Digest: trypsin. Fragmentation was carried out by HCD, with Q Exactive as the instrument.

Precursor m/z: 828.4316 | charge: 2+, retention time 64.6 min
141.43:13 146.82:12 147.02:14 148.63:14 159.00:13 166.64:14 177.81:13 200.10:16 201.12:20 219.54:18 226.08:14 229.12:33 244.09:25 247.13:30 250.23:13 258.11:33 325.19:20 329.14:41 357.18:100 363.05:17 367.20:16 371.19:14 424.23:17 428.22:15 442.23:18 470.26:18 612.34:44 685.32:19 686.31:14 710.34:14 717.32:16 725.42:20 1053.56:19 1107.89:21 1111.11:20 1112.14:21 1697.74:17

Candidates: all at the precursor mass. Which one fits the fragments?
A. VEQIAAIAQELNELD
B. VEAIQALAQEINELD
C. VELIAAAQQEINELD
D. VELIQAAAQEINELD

Choose A, VEQIAAIAQELNELD. The counts of b and y ions that match are 7 for A, 5 for B, 3 for C and 4 for D.

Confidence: secure, 99%
Assignments: 201.12 (a(2)); 229.12 (b(2)); 247.13 (y(2)); 329.14 (internal AQE); 357.18 (b(3)); 371.19 (internal EQI); 442.23 (internal EQIA); 470.26 (b(4)); 612.34 (b(6)); 725.42 (b(7)); 1053.56 (b(10))